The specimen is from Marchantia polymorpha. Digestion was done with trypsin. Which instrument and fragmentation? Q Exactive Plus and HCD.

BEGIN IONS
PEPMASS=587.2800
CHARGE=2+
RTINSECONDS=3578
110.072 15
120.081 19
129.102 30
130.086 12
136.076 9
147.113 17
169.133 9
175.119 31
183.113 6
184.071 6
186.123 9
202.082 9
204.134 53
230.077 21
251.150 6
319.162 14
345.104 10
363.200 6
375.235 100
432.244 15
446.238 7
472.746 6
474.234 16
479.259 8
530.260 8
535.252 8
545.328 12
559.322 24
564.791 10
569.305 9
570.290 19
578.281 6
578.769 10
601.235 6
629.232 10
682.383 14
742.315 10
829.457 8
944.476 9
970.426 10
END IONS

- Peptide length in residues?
  10 residues in total.

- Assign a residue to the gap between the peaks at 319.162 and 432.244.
  The gap is 113.082, which matches leucine or isoleucine (L/I), residue mass 113.084.

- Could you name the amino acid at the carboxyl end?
  Lysine [K].

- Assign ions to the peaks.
  y1 (147.113); y2 (204.134); y3 (319.162); y4 (432.244); y5 (545.328); y6 (682.383); y7 (829.457); y8 (944.476); y8++ (472.746); y9++ (530.260); b2 (230.077); b3 (345.104); b5 (629.232); b6 (742.315); b8 (970.426); y1-H2O (129.102); y1-NH3 (130.086); y2-H2O (186.123); a2 (202.082); a5 (601.235); precursor-H2O++ (578.281); precursor-NH3++ (578.769); internal HL (251.150); internal HLLD (479.259); immonium H (110.072); immonium F (120.081)

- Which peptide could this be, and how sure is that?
  NDDFHLLDGK
Match probability: 0.99

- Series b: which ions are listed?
  b2, b3, b5, b6 and b8.

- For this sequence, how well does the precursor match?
  With a calculated m/z of 587.2804, the error comes to -0.6 ppm.

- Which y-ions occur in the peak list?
  y1, y2, y3, y4, y5, y6, y7, y8 and y9.